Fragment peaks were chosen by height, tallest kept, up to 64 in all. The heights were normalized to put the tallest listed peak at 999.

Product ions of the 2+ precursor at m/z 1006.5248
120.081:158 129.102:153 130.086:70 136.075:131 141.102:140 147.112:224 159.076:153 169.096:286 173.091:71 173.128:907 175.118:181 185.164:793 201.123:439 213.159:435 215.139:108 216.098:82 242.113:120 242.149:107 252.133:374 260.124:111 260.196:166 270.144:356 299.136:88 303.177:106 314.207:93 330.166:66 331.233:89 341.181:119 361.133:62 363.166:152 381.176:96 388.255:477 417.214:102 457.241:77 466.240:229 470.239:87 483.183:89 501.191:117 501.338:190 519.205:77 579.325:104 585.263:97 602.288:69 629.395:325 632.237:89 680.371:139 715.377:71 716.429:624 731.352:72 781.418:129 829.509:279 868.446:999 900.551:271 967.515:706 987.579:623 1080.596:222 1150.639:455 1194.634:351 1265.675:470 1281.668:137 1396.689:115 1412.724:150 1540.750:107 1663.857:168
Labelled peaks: y1 at 147.112 | y2 at 260.196 | y3 at 331.233 | y4 at 388.255 | y5 at 501.338 | y7 at 629.395 | y8 at 716.429 | y9 at 829.509 | y10 at 900.551 | y11 at 987.579 | y12 at 1150.639 | y13 at 1281.668 | y16 at 1540.750 | b2 at 213.159 | b3 at 314.207 | b8 at 731.352 | y1-H2O at 129.102 | y1-NH3 at 130.086 | a2 at 185.164 | GTG internal at 216.098 | TGT-H2O internal at 242.113 | GAI internal at 242.149 | TGT internal at 260.124 | TGSD internal at 361.133 | imm Y at 136.075
Peptide call: VITGTGSDMYSAISGAIGALK, 0.99
Mods: none
Calculated mass: 2011.0296 Da
Backbone bonds with an ion: 15 of 20
Neutral mass: 2011.035 Da
Residues whose order the peaks leave open: V1-I2, G4-T5, G6-D8, G15-A16

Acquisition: Protein digestion was performed with trypsin. Instrument used: Q Exactive. Multiply charged fragments may be listed at their singly charged m/z, since the data were charge-deconvoluted.